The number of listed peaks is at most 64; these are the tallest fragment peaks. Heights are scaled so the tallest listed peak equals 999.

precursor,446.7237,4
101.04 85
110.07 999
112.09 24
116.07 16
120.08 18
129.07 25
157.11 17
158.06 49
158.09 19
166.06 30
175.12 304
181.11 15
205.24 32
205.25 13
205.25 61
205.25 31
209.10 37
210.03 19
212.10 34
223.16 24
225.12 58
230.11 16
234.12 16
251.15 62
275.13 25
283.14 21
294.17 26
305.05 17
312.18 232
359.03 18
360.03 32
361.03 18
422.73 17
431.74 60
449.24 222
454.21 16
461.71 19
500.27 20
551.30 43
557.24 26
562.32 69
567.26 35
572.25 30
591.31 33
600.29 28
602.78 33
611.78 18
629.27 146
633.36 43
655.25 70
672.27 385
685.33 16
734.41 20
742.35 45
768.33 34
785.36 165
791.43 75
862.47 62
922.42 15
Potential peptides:
  [Carbamyl]-GGAGRDDLHAGTALHHR - 99%
Modifications: carbamylation on the N-terminus
Calculated mass: 1782.8622 Da
Taxon: Homo sapiens
Neutral mass: 1782.866 Da
Order not shown by the fragments: A3-D6
Fragment assignments:
| m/z | ion |
|---|---|
| 175.12 | y1 |
| 312.18 | y2 |
| 449.24 | y3 |
| 225.12 | y3++ |
| 562.32 | y4 |
| 633.36 | y5 |
| 734.41 | y6 |
| 791.43 | y7 |
| 862.47 | y8 |
| 431.74 | y8++ |
| 500.27 | y9++ |
| 101.04 | b1 |
| 158.06 | b2 |
| 557.24 | b6 |
| 672.27 | b7 |
| 785.36 | b8 |
| 922.42 | b9 |
| 461.71 | b9++ |
| 611.78 | b13++ |
| 157.11 | y1-H2O |
| 158.09 | y1-NH3 |
| 294.17 | y2-H2O |
| 422.73 | y8-H2O++ |
| 655.25 | b7-NH3 |
| 768.33 | b8-NH3 |
| 567.26 | b12-H2O++ |
| 602.78 | b13-H2O++ |
| 129.07 | internal GA |
| 181.11 | internal HA-CO |
| 209.10 | internal HA |
| 212.10 | internal AGT-H2O |
| 223.16 | internal LH-CO |
| 230.11 | internal AGT |
| 251.15 | internal LH |
| 275.13 | internal HH |
| 110.07 | imm. H |
| 112.09 | imm. R-NH3 |

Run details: The sample analysed here came from Homo sapiens. Experimental condition: strain: U2OS; material: cells; method: Q Exactive HF; fraction: F1. The enzyme used for digestion was trypsin. Fragmentation by HCD.